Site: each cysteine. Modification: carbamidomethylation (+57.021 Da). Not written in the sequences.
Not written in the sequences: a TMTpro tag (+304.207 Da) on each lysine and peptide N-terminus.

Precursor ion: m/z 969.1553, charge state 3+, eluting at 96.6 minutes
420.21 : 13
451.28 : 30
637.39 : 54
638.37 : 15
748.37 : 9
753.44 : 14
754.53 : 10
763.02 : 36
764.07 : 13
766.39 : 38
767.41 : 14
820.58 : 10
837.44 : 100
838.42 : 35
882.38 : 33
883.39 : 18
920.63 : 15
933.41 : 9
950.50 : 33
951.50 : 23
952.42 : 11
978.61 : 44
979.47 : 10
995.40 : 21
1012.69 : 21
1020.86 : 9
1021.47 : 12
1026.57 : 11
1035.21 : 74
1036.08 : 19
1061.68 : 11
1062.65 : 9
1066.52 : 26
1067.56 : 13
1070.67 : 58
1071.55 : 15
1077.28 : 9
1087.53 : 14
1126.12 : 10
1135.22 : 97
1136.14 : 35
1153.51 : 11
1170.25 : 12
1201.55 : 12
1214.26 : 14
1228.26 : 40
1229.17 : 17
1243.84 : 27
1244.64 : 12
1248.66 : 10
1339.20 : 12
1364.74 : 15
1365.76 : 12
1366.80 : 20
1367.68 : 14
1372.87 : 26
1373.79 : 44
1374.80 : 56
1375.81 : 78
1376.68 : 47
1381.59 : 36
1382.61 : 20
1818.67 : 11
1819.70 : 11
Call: DFWELASLDCYNHLAEWK - almost certain
PTMs: only the fixed ones
Molecular formula: C122[13C]14H195N27[15N]4O37S
Mass error: +1.3 ppm
Share of listed intensity explained: 69%
Source protein: DNA-dependent protein kinase catalytic subunit (PRKDC, P78527)
Location: 2992-3009
Marked peaks:
m/z 451.28: y1 +K
m/z 637.39: y2 +W
m/z 766.39: y3 +E
m/z 837.44: y4 +A
m/z 950.50: y5 +L
m/z 1087.53: y6 +H
m/z 1201.55: y7 +N
m/z 1364.74: y8 +Y
m/z 763.02: y9(2+) +C
m/z 820.58: y10(2+) +D
m/z 920.63: y12(2+) +SL
m/z 1012.69: y14(2+) +LA
m/z 1077.28: y15(2+) +E
m/z 1170.25: y16(2+) +W
m/z 1243.84: y17(2+) +F
m/z 420.21: b1 +D
m/z 753.44: b3 +FW
m/z 882.38: b4 +E
m/z 995.40: b5 +L
m/z 1066.52: b6 +A
m/z 1153.51: b7 +S
m/z 1381.59: b9 +LD
m/z 1818.67: b12 +CYN
m/z 978.61: b13(2+) +H
m/z 1035.21: b14(2+) +L
m/z 1070.67: b15(2+) +A
m/z 1135.22: b16(2+) +E
m/z 1228.26: b17(2+) +W
m/z 748.37: y3-H2O
m/z 933.41: y5-NH3
m/z 1248.66: b8-H2O
m/z 1061.68: b15-H2O(2+)
m/z 1126.12: b16-H2O(2+)
m/z 638.37: y2+i
m/z 767.41: y3+i
m/z 838.42: y4+i
m/z 883.39: b4+i
m/z 951.50: y5+i
m/z 1067.56: b6+i
m/z 1365.76: y8+i
m/z 1382.61: b9+i
m/z 1819.70: b12+i

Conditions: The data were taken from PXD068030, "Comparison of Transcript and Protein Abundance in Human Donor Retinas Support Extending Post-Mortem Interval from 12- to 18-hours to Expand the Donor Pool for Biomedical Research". Material from Homo sapiens was analysed. Sample details: material: retina (macular punch inferior to fovea); mixed in multiplex: post-mortem interval 12 h and 18 h, 7 donors; fraction: high pH fraction 31% acetonitrile. Enzyme used for proteolysis: trypsin. MS2 spectra: CID, acquired on Orbitrap Eclipse. MS2 resolution: low (0.5 m/z tolerance).